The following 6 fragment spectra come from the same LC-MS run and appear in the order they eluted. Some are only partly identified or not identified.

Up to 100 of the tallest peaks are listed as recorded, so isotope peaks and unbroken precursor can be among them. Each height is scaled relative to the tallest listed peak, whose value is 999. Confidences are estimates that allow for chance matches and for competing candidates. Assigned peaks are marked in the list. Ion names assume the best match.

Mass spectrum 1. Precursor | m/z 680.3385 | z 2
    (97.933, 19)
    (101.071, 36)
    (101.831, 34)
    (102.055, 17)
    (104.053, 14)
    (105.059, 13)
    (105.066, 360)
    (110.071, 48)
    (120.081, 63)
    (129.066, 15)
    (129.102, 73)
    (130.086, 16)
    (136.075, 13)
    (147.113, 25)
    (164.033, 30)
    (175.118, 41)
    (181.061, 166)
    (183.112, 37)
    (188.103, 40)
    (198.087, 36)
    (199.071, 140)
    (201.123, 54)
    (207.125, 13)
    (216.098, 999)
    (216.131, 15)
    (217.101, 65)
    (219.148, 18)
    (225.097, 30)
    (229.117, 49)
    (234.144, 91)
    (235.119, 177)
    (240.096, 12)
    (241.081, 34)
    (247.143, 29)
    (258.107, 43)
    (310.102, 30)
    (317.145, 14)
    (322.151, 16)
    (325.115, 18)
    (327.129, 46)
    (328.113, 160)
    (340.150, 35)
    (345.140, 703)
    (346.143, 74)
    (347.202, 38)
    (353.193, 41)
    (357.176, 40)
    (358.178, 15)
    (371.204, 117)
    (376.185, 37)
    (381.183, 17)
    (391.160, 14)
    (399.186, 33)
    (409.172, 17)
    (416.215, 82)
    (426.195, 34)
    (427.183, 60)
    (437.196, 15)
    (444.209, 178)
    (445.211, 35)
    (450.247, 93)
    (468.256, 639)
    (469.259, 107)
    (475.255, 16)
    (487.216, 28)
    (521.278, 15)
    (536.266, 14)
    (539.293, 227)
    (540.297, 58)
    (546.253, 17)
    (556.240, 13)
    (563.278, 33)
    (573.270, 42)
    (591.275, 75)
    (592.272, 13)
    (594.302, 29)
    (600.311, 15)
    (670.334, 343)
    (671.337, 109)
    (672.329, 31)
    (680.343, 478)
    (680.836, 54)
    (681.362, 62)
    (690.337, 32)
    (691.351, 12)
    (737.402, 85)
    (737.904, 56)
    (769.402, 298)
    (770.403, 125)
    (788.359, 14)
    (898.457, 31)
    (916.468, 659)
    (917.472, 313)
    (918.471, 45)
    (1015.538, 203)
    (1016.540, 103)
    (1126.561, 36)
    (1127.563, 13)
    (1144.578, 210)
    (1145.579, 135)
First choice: no peptide assigned

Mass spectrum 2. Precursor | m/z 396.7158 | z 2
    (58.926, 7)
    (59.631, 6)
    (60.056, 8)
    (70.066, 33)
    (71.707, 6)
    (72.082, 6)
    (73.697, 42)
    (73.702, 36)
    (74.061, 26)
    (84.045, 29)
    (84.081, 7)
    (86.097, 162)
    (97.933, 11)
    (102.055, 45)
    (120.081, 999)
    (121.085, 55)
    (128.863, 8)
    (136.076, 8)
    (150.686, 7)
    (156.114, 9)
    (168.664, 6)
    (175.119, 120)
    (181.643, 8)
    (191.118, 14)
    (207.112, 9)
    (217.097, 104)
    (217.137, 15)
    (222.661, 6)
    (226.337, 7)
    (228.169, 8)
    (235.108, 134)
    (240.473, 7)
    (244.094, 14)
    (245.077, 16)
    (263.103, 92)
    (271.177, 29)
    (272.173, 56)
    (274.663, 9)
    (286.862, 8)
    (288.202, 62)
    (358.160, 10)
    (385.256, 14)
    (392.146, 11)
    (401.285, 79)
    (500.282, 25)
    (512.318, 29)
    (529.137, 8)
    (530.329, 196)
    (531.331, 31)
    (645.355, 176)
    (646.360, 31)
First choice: none found

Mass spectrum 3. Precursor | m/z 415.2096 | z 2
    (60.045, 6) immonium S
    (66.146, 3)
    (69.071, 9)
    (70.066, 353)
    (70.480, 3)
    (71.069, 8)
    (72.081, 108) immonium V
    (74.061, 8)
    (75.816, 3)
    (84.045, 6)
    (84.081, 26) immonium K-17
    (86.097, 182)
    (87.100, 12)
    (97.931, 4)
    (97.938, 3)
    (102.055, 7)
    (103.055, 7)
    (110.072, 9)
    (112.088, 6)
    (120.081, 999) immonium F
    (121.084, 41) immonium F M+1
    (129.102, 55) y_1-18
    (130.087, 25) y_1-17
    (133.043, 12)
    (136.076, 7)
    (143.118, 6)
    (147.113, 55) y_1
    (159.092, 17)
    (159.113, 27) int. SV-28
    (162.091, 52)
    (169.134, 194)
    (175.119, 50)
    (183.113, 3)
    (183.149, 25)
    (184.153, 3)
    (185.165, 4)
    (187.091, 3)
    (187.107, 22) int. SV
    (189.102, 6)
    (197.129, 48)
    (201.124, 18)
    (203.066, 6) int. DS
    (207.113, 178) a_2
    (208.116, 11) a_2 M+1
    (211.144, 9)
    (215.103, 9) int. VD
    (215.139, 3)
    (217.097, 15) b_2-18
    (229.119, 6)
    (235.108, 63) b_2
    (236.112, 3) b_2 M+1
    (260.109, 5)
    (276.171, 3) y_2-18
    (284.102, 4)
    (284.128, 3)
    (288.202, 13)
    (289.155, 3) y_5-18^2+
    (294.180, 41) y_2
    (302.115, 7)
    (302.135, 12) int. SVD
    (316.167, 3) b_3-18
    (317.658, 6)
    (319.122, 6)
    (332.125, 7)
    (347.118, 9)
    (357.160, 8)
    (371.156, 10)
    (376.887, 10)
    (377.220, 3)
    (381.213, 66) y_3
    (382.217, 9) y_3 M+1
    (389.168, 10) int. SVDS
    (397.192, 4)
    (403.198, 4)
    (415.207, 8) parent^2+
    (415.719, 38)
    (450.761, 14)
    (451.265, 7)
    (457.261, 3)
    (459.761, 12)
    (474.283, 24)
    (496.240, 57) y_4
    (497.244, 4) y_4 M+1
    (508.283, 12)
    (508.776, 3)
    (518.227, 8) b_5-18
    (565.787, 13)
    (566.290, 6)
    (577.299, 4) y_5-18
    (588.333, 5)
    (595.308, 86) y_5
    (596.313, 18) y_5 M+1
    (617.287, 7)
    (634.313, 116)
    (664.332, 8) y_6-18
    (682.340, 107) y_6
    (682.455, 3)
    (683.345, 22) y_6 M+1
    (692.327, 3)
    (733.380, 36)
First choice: FSVDSFK
ID confidence: almost certain
Other contenders: none found

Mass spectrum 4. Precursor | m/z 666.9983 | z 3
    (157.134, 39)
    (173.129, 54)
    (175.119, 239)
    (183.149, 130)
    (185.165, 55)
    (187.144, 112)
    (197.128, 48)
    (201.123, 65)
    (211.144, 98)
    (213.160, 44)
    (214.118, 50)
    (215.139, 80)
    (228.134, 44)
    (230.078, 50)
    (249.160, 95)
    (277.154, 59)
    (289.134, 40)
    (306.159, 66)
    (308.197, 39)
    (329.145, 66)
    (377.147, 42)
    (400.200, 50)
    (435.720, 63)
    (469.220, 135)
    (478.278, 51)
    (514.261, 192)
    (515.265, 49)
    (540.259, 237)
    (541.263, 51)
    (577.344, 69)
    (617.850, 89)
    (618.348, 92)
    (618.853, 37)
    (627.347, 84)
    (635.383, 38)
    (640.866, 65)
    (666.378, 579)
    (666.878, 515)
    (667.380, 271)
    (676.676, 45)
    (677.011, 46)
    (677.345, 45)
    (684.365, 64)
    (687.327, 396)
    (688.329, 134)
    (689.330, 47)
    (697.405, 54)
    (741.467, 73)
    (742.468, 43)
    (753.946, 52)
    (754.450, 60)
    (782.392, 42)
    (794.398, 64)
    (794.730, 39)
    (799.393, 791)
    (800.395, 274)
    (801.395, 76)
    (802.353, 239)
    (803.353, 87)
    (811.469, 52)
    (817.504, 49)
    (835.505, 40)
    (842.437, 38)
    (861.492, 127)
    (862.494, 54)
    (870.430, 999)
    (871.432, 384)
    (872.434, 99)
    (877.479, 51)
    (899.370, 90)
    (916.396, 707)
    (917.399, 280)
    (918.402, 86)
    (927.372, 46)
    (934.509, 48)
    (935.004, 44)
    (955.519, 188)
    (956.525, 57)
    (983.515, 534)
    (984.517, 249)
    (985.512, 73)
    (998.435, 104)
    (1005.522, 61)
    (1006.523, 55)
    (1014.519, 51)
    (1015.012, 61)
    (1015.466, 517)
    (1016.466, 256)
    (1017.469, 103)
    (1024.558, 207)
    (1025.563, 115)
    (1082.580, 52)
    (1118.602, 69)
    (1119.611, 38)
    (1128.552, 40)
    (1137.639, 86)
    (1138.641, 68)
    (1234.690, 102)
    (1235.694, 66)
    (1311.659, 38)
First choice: not identified

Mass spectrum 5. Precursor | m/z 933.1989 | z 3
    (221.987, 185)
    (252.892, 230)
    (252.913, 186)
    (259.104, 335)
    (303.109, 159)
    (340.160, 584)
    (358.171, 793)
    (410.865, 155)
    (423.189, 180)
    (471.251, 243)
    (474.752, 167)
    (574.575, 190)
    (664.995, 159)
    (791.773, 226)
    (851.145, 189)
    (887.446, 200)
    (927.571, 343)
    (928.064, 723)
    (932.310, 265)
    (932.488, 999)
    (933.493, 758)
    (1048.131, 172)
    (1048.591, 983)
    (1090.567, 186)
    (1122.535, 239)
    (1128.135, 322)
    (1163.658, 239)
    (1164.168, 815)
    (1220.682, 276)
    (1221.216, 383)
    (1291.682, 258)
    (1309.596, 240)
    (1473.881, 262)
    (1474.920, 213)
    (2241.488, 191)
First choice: no reliable match

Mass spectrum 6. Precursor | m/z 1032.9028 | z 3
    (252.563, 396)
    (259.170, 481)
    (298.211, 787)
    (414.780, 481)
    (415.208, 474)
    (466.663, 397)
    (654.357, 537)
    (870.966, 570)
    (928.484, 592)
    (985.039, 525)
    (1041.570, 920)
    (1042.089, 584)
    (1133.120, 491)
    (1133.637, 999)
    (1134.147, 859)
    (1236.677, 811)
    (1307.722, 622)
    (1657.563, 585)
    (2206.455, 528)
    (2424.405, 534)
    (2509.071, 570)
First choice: none found

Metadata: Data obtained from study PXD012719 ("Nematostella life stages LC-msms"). organism=Nematostella vectensis. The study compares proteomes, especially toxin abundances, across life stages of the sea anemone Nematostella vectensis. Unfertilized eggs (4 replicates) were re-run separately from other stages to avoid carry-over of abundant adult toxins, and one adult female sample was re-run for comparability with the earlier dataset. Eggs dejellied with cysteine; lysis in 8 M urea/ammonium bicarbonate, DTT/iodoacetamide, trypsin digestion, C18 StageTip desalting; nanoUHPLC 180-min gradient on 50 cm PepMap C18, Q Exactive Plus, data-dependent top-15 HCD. Digestion enzyme: trypsin. Spectra were acquired by HCD fragmentation.